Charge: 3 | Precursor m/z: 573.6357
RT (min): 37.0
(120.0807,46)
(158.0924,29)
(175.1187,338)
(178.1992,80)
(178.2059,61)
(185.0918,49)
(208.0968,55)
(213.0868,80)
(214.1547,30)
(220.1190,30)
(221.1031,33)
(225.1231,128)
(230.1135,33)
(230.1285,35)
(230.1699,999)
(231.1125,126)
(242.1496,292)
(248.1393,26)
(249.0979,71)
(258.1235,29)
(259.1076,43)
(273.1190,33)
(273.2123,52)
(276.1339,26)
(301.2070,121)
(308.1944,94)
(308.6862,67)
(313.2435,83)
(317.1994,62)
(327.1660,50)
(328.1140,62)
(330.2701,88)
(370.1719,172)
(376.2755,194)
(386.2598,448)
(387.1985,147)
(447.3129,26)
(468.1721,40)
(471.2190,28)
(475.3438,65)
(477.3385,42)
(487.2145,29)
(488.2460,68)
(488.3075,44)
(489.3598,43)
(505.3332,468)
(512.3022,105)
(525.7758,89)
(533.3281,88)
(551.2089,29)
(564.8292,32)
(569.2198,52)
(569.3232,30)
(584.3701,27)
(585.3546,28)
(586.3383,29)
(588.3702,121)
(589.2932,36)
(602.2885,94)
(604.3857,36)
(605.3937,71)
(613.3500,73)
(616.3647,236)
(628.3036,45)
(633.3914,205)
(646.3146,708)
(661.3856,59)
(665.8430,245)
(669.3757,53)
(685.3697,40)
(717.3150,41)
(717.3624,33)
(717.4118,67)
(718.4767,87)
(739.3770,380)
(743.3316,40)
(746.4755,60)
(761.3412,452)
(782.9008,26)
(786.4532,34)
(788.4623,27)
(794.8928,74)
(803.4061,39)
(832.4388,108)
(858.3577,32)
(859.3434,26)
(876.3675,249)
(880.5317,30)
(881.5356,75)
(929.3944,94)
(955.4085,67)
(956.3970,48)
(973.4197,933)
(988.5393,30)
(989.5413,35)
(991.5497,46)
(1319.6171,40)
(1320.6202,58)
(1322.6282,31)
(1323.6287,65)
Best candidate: IQFK[TMT6plex]PDDGTTPDR, probability 0.99
PTMs: a TMT 6/10/11-plex tag on K4
Molecular formula: C72[13C]4H120N19[15N]O25
Monoisotopic mass: 1717.8838 Da
Precursor mass error: +0.9 ppm
Intensity explained: 63%
Bond coverage: 11 of 12
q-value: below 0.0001
Taxon: Mus musculus
Marked peaks: imm(F) at 120.0807, y1-17 at 158.0924, y1 at 175.1187, int PD-28 at 185.0918, int PD at 213.0868, a2 at 214.1547, b2-17 at 225.1231, intact tag at 230.1699, b2 at 242.1496, int QF-28 at 248.1393, y2-17 at 273.1190, int QF at 276.1339, int PDD at 328.1140, y3-17 at 370.1719, y3 at 387.1985, y4-17 at 471.2190, int FK[TMT6plex]-28 at 477.3385, y9^2+ at 487.2145, y4 at 488.2460, int FK[TMT6plex] at 505.3332, y5 at 589.2932, y6-18 at 628.3036, int QFK[TMT6plex] at 633.3914, y6 at 646.3146, y10^2+ at 665.8430, int K[TMT6plex]PDD at 685.3697, int FK[TMT6plex]PD at 717.4118, a4 at 718.4767, y11^2+ at 739.3770, y7-18 at 743.3316, b4 at 746.4755, y7 at 761.3412, y12-17^2+ at 794.8928, y12^2+ at 803.4061, y8-18 at 858.3577, y8-17 at 859.3434, y8 at 876.3675, y9-18 at 955.4085, y9-17 at 956.3970, y9 at 973.4197

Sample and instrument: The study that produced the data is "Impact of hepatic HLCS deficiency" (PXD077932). The biological material was derived from Mus musculus. Sample details: run type: fraction series; material: liver; genotype: Hlcs floxed; time: 24 h fasted; tmt mix: eGFP-injected control and iCre-injected Hlcs liver knockout; fraction: 17. Proteins were cut into peptides with trypsin. Acquired on Orbitrap Fusion Lumos with HCD.